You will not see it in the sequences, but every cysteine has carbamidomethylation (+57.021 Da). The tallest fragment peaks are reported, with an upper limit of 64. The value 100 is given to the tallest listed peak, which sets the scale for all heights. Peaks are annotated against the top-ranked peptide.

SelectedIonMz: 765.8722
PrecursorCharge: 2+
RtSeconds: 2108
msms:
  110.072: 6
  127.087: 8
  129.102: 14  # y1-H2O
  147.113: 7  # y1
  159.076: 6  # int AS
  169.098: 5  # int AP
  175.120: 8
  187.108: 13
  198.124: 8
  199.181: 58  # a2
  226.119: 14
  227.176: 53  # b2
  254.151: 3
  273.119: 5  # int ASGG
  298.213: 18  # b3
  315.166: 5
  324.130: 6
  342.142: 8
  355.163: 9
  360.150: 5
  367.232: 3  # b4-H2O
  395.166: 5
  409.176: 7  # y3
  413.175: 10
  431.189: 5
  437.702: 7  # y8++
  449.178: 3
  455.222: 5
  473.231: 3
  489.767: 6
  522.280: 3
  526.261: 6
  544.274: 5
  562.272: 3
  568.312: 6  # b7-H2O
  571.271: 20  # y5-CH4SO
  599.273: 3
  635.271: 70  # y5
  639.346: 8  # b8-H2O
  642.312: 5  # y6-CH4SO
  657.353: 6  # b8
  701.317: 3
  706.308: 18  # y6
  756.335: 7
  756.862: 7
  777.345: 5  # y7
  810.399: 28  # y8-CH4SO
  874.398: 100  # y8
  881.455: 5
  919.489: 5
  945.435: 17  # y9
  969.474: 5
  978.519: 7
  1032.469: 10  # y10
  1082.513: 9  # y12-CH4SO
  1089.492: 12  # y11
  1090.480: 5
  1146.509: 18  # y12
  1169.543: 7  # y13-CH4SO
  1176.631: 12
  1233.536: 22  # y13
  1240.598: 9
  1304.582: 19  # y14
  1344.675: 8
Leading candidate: LLASGGSAPAAPEM[Oxidation]DK (prob. 90%)
Modifications: oxidation on M14
Calculated monoisotopic mass: 1529.7396 Da
Precursor error: -6.3 ppm
Explained intensity: 72%
Backbone bonds with an ion: 12 of 15
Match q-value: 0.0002
Stretches of unproven order: P12-E13, M14-D15

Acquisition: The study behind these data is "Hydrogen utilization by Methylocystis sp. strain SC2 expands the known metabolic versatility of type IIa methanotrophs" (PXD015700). The sample comes from Methylocystis hydrogenophila. The study tests whether the type IIa methanotroph Methylocystis sp. strain SC2 can use hydrogen together with methane to raise biomass and protein yield. Cultures were grown at different CH4/O2 ratios with or without added H2, and their proteomes were compared by label-free proteomics. Sample details: strain: SC2; material: cells. The sample was digested using trypsin. The mass spectrometer was Q Exactive.